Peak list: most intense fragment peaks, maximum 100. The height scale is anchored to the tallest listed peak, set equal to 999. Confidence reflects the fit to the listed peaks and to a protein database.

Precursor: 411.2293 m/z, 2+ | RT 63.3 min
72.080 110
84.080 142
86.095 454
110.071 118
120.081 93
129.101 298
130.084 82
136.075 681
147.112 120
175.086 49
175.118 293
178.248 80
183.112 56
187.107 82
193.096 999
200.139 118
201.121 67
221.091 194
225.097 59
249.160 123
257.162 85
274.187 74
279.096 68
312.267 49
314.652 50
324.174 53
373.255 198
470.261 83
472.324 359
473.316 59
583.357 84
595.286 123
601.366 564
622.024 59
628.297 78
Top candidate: GYEVVVR, confident, 99%
Error: -0.3 ppm | Matched intensity: 59% | Backbone bonds with an ion: 5 of 6 | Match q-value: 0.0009
Fragment assignments: 175.118 y1 | 274.187 y2 | 373.255 y3 | 472.324 y4 | 601.366 y5 | 221.091 b2 | 257.162 y2-NH3 | 583.357 y5-H2O | 193.096 a2 | 72.080 imm V | 136.075 imm Y

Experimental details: The sample: organism: Saccharomyces cerevisiae. Proteolysis: trypsin. Fragmentation mode: HCD.